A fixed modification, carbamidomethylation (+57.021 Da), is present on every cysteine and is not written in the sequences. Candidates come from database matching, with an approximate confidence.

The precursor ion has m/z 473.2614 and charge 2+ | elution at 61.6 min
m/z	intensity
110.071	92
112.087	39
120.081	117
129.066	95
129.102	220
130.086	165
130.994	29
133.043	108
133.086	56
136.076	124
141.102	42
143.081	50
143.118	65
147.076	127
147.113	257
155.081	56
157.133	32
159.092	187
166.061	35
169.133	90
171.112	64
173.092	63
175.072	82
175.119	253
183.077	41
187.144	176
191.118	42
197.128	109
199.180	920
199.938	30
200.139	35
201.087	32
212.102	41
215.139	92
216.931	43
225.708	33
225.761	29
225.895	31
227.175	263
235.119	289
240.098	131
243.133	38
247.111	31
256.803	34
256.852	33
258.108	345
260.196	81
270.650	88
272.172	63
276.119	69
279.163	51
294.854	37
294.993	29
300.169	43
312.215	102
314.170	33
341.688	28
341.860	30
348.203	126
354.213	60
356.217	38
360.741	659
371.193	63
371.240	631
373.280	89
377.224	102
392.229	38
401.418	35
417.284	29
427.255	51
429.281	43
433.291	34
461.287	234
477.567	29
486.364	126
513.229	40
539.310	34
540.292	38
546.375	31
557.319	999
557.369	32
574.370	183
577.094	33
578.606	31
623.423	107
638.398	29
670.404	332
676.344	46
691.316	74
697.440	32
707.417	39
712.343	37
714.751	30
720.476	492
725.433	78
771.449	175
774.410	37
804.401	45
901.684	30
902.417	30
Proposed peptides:
1. SSTLWPVR	secure
PTMs: none | Calculated mass: 944.5080 Da | Mass error: +0.3 ppm | Explained intensity: 32% | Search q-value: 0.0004 | From protein: Uncharacterized membrane protein (A0A0F7SFY2) | Protein's organism: Phaffia rhodozyma
Fragment ions: 175.12 -> y(1), 371.24 -> y(3), 557.32 -> y(4), 279.16 -> y(4)(2+), 670.40 -> y(5), 771.45 -> y(6), 175.07 -> b(2), 276.12 -> b(3), 354.21 -> y(3)-17, 539.31 -> y(4)-18, 540.29 -> y(4)-17, 270.65 -> y(4)-17(2+), 377.22 -> y(6)-18(2+), 258.11 -> b(3)-18, 371.19 -> b(4)-18, 147.08 -> a(2), 112.09 -> imm R-17, 159.09 -> imm W
Probable co-eluting peptide: LLPHIIIK (2+), giving 147.11 -> y(1), 227.18 -> b(2), 260.20 -> y(2), 373.28 -> y(3), 461.29 -> b(4), 486.36 -> y(4), 574.37 -> b(5), 623.42 -> y(5), 720.48 -> y(6)

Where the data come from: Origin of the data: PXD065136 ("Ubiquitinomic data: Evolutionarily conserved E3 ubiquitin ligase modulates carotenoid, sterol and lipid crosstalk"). The sample was prepared from Phaffia rhodozyma. The sample: strain: CBS 6938; material: cells; time: 12 h culture; extract: K-ε-GG ubiquitin remnant peptide enrichment. The peptides come from proteins digested with trypsin. These are HCD spectra acquired on Q Exactive HF-X.